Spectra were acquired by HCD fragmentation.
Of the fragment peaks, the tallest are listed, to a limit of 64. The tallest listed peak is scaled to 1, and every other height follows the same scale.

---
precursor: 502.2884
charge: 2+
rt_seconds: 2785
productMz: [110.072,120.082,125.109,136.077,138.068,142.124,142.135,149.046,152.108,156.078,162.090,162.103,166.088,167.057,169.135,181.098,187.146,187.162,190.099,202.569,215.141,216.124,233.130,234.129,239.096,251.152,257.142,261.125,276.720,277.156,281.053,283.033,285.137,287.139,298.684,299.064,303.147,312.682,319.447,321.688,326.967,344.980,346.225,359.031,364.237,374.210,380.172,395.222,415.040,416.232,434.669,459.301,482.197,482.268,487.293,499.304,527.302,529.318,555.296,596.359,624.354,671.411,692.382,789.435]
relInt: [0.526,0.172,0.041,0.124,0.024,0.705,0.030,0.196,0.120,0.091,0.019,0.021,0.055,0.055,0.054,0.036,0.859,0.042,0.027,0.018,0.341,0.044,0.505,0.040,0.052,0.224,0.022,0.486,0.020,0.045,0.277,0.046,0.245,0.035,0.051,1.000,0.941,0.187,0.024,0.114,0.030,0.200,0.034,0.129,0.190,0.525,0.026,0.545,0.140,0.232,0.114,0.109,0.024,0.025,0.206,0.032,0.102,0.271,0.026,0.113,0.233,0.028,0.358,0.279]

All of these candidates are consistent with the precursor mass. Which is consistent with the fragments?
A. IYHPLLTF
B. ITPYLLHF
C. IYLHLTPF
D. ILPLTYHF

Choice B, ITPYLLHF. Matching the b and y ions to the spectrum gives 4 for A, 8 for B, 3 for C and 2 for D.

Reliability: 99%
Assignments: imm(H) 110.07, imm(F) 120.08, imm(Y) 136.08, y1 166.09, a2 187.15, b2 215.14, y2-H2O 285.14, y2 303.15, LLH internal 364.24, PYL internal 374.21, y6²⁺ 395.22, y3 416.23, PYLL internal 487.29, YLLH internal 527.30, y4 529.32, PYLLH internal 624.35, y5 692.38, y6 789.44